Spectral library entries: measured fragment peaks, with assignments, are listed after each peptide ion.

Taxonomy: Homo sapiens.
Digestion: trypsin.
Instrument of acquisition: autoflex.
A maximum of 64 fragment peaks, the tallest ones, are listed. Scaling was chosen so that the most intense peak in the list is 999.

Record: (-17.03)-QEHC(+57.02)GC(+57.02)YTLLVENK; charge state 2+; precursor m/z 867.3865
261.148 31
378.140 42 b3
390.195 119 y3
489.268 112 y4
501.262 25
510.166 42 b8²⁺
533.788 37
538.172 27 b4
547.237 25
558.703 34
566.260 23
567.269 30
595.196 38 b5
602.349 103 y5
604.355 24
614.348 50
616.320 34
697.388 75
709.335 38
715.398 122
731.378 24
747.349 68 y12²⁺
755.223 55 b6
758.887 23
767.401 26
787.358 29
792.466 78
793.436 26
800.477 31
801.929 26
810.464 82
810.485 25
816.482 42 y7
822.385 33
828.487 101
831.873 24
858.382 54 prec-H2O²⁺
859.372 88
864.952 57
869.873 30
870.049 153
870.714 26
870.906 25
870.960 32
873.959 97
902.414 57
918.284 43 b7
919.437 999
922.432 40
1032.521 225
1035.539 23
1114.424 44 b9-H2O
1132.419 73 b9
1133.566 315
1196.604 46 y10
1245.487 43 b10
1247.518 35
1261.626 179
1263.642 41
1344.581 35 b11
1346.571 34
1362.678 207
1461.754 23
1534.790 25
Match probability: 99%